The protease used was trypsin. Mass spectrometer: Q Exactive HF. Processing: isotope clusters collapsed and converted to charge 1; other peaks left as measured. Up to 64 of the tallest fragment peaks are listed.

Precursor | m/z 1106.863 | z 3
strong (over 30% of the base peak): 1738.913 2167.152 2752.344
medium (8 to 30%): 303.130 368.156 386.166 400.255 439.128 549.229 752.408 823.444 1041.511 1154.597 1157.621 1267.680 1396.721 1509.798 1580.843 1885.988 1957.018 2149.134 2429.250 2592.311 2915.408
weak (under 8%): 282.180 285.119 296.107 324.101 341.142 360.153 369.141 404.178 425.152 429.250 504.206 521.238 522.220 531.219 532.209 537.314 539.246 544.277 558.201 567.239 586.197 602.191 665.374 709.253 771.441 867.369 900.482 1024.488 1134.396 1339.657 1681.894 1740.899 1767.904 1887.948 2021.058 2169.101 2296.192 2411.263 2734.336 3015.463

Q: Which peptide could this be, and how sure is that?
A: SNTTYC(cam)YDFPLAFGTALELLW(diox)ASQHPGVK
ID confidence: 0.90

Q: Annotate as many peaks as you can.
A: 400.255 (y4) | 537.314 (y5) | 665.374 (y6) | 752.408 (y7) | 823.444 (y8) | 1041.511 (y9) | 1154.597 (y10) | 1267.680 (y11) | 1396.721 (y12) | 1509.798 (y13) | 1580.843 (y14) | 1681.894 (y15) | 1738.913 (y16) | 1885.988 (y17) | 1957.018 (y18) | 2167.152 (y20) | 1157.621 (y21++) | 2429.250 (y22) | 2592.311 (y23) | 2752.344 (y24) | 2915.408 (y25) | 303.130 (b3) | 404.178 (b4) | 567.239 (b5) | 1024.488 (y9-NH3) | 2149.134 (y20-H2O) | 2734.336 (y24-H2O) | 285.119 (b3-H2O) | 386.166 (b4-H2O) | 549.229 (b5-H2O) | 539.246 (a5) | 282.180 (internal-PLA) | 296.107 (internal-YC(cam)-CO) | 324.101 (internal-YC(cam)) | 360.153 (internal-DFP) | 425.152 (internal-TYC(cam)) | 429.250 (internal-FPLA) | 439.128 (internal-C(cam)YD) | 586.197 (internal-C(cam)YDF) | 602.191 (internal-YC(cam)YD)

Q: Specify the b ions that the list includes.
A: b3, b4 and b5.

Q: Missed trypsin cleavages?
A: Missed cleavages: none.